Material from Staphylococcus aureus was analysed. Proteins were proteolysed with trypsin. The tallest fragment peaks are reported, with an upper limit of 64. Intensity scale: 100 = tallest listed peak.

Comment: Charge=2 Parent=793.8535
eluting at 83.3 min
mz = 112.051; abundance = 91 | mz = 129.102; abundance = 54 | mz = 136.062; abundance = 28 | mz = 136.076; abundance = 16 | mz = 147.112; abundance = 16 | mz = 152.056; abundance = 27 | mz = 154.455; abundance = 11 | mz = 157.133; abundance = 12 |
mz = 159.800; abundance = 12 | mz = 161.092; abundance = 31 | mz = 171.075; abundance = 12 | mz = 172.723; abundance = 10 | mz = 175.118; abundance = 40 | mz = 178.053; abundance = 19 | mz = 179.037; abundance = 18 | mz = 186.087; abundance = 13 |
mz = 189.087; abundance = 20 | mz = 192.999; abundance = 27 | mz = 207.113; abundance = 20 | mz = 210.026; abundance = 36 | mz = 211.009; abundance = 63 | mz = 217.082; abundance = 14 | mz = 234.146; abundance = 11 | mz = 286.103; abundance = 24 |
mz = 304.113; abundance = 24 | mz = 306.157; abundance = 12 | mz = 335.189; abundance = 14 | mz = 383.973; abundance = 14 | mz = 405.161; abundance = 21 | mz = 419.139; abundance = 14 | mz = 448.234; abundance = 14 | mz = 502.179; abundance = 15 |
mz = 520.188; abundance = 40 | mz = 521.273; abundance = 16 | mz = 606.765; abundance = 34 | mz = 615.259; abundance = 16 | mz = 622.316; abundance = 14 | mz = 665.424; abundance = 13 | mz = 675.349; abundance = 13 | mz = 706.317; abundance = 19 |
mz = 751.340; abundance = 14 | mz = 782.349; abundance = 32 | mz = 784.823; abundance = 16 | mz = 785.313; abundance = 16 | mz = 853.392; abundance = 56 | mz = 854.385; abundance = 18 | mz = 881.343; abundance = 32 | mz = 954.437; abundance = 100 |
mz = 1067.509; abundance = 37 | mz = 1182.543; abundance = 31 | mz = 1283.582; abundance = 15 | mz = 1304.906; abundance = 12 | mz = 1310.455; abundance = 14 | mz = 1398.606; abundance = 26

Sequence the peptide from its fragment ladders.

At charge 2+, a precursor m/z of 793.8535 gives a neutral mass of 1585.692 Da.

With water plus a proton (19.018) as the starting point, the y ladder from the C-terminus reads:
y1 147.112: +128.094 = K
y2 234.146: +87.034 = S
y3 335.189: +101.043 = T
y4 521.273: +186.084 = W
y5 622.316: +101.043 = T
y6 782.349: +160.033 = C(+57.02)
y7 853.392: +71.043 = A
y8 954.437: +101.045 = T
y9 1067.509: +113.072 = L/I
y10 1182.543: +115.034 = D
y11 1283.582: +101.039 = T
y12 1398.606: +115.024 = D
Last y ion to MH+: 188.09 = a gap consistent with S + T

b ladder, read from the N-terminal end, beginning with a proton (1.007):
b2 189.087: +188.080 = a gap consistent with G + M, or S + T
b3 304.113: +115.026 = D
b4 405.161: +101.048 = T
b5 520.188: +115.027 = D

That gives {188.080}DTDLTAC(+57.02)TWTSK; these steps do not settle the rest. Mass does not tell L from I, so L stands for either.

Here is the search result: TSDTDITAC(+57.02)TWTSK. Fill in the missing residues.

- TS: calculated 188.080, observed 188.080
Whole peptide: calculated 1585.693 Da, measured 1585.692.

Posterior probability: 99%
Fragment matches:
* 129.102 = y1-H2O+
* 147.112 = y1+
* 161.092 = a2+
* 171.075 = b2-H2O+
* 189.087 = b2+
* 217.082 = DT internal
* 234.146 = y2+
* 286.103 = b3-H2O+
* 304.113 = b3+
* 335.189 = y3+
* 405.161 = b4+
* 419.139 = SDTD internal
* 502.179 = b5-H2O+
* 520.188 = b5+
* 521.273 = y4+
* 615.259 = b6-H2O+
* 622.316 = y5+
* 782.349 = y6+
* 853.392 = y7+
* 954.437 = y8+
* 1067.509 = y9+
* 1182.543 = y10+
* 1283.582 = y11+
* 1398.606 = y12+